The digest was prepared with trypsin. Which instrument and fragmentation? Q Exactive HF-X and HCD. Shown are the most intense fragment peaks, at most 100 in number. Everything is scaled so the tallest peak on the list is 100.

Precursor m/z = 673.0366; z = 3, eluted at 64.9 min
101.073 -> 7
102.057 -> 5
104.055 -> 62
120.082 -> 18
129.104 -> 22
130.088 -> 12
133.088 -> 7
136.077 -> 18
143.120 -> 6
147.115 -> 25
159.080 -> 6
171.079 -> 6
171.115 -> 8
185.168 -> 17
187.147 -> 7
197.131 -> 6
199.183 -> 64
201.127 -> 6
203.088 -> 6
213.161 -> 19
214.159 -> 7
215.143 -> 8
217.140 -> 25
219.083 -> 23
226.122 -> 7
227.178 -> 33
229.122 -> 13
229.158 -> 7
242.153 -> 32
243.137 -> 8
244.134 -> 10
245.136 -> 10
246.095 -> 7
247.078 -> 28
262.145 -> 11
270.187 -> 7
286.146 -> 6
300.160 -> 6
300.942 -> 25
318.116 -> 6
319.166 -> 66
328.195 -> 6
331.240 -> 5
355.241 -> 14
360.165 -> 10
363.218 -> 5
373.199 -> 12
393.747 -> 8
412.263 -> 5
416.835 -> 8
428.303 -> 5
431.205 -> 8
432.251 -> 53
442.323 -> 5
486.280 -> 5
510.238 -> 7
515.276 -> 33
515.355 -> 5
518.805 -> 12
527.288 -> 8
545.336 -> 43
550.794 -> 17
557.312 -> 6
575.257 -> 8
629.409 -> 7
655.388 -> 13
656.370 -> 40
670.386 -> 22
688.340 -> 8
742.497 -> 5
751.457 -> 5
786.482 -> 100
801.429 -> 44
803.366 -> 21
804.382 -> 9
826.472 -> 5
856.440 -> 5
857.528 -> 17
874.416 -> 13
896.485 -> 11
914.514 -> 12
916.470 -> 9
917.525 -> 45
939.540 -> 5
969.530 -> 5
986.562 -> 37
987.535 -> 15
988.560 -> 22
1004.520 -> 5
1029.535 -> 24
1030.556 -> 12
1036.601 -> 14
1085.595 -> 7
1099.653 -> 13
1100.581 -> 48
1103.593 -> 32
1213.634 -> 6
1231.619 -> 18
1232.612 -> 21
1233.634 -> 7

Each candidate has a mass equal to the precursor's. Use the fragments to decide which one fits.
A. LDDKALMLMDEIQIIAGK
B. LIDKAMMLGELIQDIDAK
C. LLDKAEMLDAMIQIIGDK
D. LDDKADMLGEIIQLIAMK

Best fit: C
Matched b and y ions by option: 5 for A, 2 for B, 19 for C and 2 for D.

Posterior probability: 99%
Ions assigned: 786.482 (y7+) | 319.166 (y3+) | 199.183 (a2+) | 104.055 (M immonium) | 432.251 (y4+) | 1100.581 (b10+) | 917.525 (y8+) | 801.429 (b7+) | 545.336 (y5+) | 656.370 (y6-NH3+) | 227.178 (b2+) | 515.276 (b9++) | 242.153 (int IQ) | 1103.593 (y10+) | 147.115 (y1+) | 217.140 (int ML-CO) | 1029.535 (b9+) | 129.104 (y1-H2O+) | 670.386 (b6+) | 988.560 (y9+) | 1232.612 (b11+ isotope) | 1231.619 (b11+) | 550.794 (b10++) | 355.241 (int IQI) | 229.122 (int LD) | 655.388 (y6-H2O+) | 914.514 (b8+) | 130.088 (y1-NH3+) | 262.145 (y2+) | 360.165 (int MLD) | 245.136 (int ML) | 244.134 (y2-H2O+) | 431.205 (int MLDA) | 171.115 (int IG) | 393.747 (y7++) | 214.159 (int IQ-CO) | 101.073 (Q immonium) | 143.120 (int IG-CO) | 328.195 (y6-H2O++) | 318.116 (int DAM) | 201.127 (int LD-CO) | 203.088 (int AM) | 300.160 (int LDA) | 286.146 (int IGD) | 486.280 (int MIQI) | 412.263 (int QIIG) | 102.057 (E immonium)